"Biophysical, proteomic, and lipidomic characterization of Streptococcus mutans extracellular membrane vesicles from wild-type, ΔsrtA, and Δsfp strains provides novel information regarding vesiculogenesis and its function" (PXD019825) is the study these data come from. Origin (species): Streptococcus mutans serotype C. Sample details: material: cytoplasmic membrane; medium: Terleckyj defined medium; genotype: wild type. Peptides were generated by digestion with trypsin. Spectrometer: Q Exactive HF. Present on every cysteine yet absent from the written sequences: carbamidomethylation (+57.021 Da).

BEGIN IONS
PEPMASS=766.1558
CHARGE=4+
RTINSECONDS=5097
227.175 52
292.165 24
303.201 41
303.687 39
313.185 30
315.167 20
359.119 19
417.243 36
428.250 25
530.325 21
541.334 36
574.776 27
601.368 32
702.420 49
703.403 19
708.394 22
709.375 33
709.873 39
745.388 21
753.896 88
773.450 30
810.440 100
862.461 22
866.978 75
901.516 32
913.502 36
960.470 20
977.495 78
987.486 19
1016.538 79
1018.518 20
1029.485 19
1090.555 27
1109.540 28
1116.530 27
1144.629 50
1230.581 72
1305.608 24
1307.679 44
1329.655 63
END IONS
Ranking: {"AKDILTTEDENVIIAQYKDQATALNGVK": "99%"}
Molecular formula: C133H221N35O47; Error: -1.2 ppm; Bonds covered: 19 of 27; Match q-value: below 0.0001; Protein match: Phosphoribosylaminoimidazole-succinocarboxamide synthase (purC, Q8DWL6); Location: 11-38; Order not shown by the fragments: A1-D3, T6-D9, A15-Q16, G26-K28
Fragment annotation: 227.175: IL internal, 292.165: YK internal, 303.201: y3, 313.185: b6-NH3²⁺, 315.167: b3, 359.119: DEN internal, 417.243: y4, 428.250: b4, 530.325: y5, 541.334: b5, 601.368: y6, 702.420: y7, 709.375: y13-H2O²⁺, 709.873: y13-NH3²⁺, 745.388: y14-NH3²⁺, 753.896: y14²⁺, 773.450: y8, 810.440: y15²⁺, 866.978: y16²⁺, 901.516: y9, 987.486: b9, 1016.538: y10, 1116.530: b10, 1144.629: y11, 1230.581: b11, 1307.679: y12, 1329.655: b12